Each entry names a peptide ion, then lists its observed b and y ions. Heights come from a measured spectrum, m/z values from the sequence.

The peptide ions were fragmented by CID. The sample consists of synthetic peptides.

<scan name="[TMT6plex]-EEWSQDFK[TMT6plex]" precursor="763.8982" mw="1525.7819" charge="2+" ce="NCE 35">
<Mz>1004.452 523.344 488.255 1039.541 853.462 674.335 1168.584 359.213 638.371 376.276 889.425 1151.521</Mz>
<abundance>100 98 23 23 21 14 13 11 10 8 7 7</abundance>
<annotation>"b6" "y2" "b2" "y6" "y5" "b3" "y7" "b1" "y3" "y1" "b5" "b7"</annotation>
</scan>

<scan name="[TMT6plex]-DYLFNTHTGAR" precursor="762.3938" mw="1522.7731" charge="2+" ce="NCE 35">
<Mz>345.197 1179.591 903.443 621.345 508.260 1016.527 882.456 983.504 1120.562 768.413 642.332 675.338 1349.669 541.284 560.785 611.309 639.819 404.225 303.178 1278.632 590.299 756.375 1221.610 246.156</Mz>
<abundance>100 97 88 81 72 60 47 47 39 30 28 27 24 22 21 19 17 15 8 7 6 6 5 1</abundance>
<annotation>"b1" "y10" "y8" "b3" "b2" "y9" "b5" "b6" "b7" "b4" "y6" "b10 2+" "b10" "y5" "b7 2+" "b8 2+" "b9 2+" "y4" "y3" "b9" "y10 2+" "y7" "b8" "y2"</annotation>
</scan>

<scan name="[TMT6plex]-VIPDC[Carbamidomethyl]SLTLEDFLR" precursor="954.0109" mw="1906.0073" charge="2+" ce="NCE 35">
<Mz>1465.699 1253.620 442.323 654.402 329.239 1578.783 435.271 1472.750 550.298 1357.724 789.895 893.473 1014.549 1115.597 1368.646 1732.903 679.341 733.353 792.425 901.465 1006.557 1093.589 1228.681 814.433 1619.819</Mz>
<abundance>100 40 38 31 26 23 20 20 8 7 6 5 5 4 4 4 3 3 3 3 3 3 3 2 2</abundance>
<annotation>"y12" "y10" "b2" "b4" "b1" "y13" "y3" "b11" "y4" "b10" "y13 2+" "y7" "b7" "b8" "y11" "b13" "y5" "y12 2+" "y6" "b6" "y8" "y9" "b9" "b5" "b12"</annotation>
</scan>

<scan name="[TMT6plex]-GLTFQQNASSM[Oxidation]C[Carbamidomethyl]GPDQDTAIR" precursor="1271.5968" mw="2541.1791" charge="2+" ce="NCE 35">
<Mz>703.373 460.288 1089.589 1018.552 1839.820 904.509 1176.621 972.474 776.450 1132.505 1453.605 648.392 915.453 1366.573 1638.685 501.323 1524.642 400.276 575.315 727.306 1410.688 1570.719 1627.741 1766.743 1894.802 1967.879 818.400 947.905 1021.439 1128.505</Mz>
<abundance>100 56 38 36 36 33 33 31 28 18 18 15 13 13 13 10 10 8 8 8 8 8 8 5 5 5 3 3 3 3</abundance>
<annotation>"y6" "y4" "b8" "b7" "b15" "b6" "b9" "y9" "b5" "y10" "y13" "b4" "y8" "y12" "y15" "b3" "y14" "b2" "y5" "y13 2+" "b11" "b12" "b13" "y16" "y17" "b16" "y7" "y17 2+" "y18 2+" "y20 2+"</annotation>
</scan>

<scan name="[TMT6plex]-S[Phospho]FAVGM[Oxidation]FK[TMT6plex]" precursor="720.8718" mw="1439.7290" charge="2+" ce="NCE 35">
<Mz>1044.575 615.274 826.469 376.276 727.401 397.169 670.380 897.507 523.344 714.343 771.364 544.237 1065.468 918.399 522.791 413.738</Mz>
<abundance>100 71 66 59 59 57 47 46 44 37 34 24 24 17 2 1</abundance>
<annotation>"y7" "b3" "y5" "y1" "y4" "b1" "y3" "y6" "y2" "b4" "b5" "b2" "b7" "b6" "y7 2+" "y5 2+"</annotation>
</scan>

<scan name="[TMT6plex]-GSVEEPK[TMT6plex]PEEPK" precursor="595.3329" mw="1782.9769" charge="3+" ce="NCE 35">
<Mz>641.874 828.430 770.917 473.292 478.784 502.251 656.353 705.888 956.561 373.208 527.311 602.335 731.377 244.166</Mz>
<abundance>100 31 27 22 20 15 15 13 11 5 5 4 4 2</abundance>
<annotation>"b8 2+" "b6" "b10 2+" "b3" "y6 2+" "y4" "y9 2+" "y10 2+" "y6" "y3" "y7 2+" "b4" "b5" "y2"</annotation>
</scan>

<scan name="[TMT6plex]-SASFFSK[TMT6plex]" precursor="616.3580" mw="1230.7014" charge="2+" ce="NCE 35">
<Mz>844.477 463.308 915.514 475.271 757.445 769.408 376.276 388.239 317.202 610.376 856.440 622.340 458.260 422.742</Mz>
<abundance>100 76 69 68 65 56 54 53 49 49 34 30 3 1</abundance>
<annotation>"y5" "y2" "y6" "b3" "y4" "b5" "y1" "b2" "b1" "y3" "b6" "b4" "y6 2+" "y5 2+"</annotation>
</scan>